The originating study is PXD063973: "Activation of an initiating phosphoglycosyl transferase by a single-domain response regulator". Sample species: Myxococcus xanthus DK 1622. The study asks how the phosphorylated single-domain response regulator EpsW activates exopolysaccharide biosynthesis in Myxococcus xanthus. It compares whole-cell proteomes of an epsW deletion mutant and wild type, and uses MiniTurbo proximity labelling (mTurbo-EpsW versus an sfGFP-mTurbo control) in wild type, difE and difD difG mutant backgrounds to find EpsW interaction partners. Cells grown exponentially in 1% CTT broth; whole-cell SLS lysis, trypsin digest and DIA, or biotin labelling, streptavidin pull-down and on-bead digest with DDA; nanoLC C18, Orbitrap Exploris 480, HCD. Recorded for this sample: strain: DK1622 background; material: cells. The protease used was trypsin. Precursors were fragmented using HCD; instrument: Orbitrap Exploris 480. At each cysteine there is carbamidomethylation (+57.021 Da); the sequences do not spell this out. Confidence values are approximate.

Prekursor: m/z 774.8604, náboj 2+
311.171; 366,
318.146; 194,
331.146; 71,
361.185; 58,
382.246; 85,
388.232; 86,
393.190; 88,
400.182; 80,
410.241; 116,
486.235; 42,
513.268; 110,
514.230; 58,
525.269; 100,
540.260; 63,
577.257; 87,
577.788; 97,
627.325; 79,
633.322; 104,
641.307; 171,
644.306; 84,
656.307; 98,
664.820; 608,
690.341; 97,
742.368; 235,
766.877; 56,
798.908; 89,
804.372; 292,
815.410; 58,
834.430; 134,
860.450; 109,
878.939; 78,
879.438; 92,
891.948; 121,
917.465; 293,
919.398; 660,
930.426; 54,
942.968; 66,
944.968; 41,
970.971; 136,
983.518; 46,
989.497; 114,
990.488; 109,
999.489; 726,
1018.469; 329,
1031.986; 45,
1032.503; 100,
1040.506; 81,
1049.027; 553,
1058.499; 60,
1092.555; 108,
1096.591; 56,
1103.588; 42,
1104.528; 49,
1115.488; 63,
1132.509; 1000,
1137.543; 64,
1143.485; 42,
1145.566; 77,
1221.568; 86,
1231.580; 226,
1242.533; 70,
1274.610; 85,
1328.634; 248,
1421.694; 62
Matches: {"GYPVNVDYTFSMR": 0.99}
Modifications: none
Molecular formula: C70H101N17O21S
Matched intensity: 47%
Backbone bonds with an ion: 9 of 12
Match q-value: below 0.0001
Taxon: Myxococcus xanthus
Observed mass: 1547.706 Da
Stretches of unproven order: G1-Y2, S11-R13
Fragment ions: 311.171 int. PVN, 318.146 b3, 393.190 y3, 410.241 int. PVNV, 514.230 b5-NH3, 525.269 int. PVNVD, 540.260 y4, 641.307 y5, 656.307 y11-NH3++, 664.820 y11++, 804.372 y6, 919.398 y7, 1018.469 y8, 1115.488 y9-NH3, 1132.509 y9, 1231.580 y10, 1328.634 y11